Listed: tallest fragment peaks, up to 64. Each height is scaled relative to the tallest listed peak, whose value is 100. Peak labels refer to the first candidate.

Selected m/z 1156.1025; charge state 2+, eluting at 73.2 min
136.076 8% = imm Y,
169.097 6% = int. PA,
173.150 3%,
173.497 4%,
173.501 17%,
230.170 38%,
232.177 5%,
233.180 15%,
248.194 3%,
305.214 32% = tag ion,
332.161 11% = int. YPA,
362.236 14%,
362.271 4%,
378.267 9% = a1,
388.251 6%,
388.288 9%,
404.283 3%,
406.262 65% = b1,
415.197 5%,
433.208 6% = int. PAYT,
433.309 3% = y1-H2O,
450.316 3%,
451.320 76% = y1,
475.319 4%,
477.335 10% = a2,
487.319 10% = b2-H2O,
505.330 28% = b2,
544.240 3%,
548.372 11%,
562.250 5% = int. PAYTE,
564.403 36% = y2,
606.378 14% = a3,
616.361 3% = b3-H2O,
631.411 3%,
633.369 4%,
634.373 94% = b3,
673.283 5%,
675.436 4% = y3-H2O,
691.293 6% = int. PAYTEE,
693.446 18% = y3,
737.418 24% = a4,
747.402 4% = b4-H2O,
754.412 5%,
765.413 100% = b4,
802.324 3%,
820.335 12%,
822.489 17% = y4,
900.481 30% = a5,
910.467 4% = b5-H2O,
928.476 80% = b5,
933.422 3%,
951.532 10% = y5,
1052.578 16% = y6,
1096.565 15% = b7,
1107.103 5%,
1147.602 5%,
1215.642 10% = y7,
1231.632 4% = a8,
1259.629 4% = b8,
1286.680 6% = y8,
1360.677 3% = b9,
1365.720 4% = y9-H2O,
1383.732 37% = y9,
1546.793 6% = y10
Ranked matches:
#1 (tmtpro)-TVEMYPAYTEEELK(tmtpro) (almost certain, 99%)
Chemical formula: C92[13C]14H165N17[15N]4O33S; Monoisotopic mass: 2310.1950 Da; Explained intensity: 81%; Bonds covered: 13 of 13; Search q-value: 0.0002; Protein match: Nucleobindin-1 (Nucb1, Q63083); Position in protein: 334-347; Organism: Rattus norvegicus

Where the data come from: Sample organism: Rattus norvegicus. Sample conditions: material: whole brain. Digestion of the proteins employed trypsin. The spectra come from Orbitrap Fusion, and fragmentation was by HCD.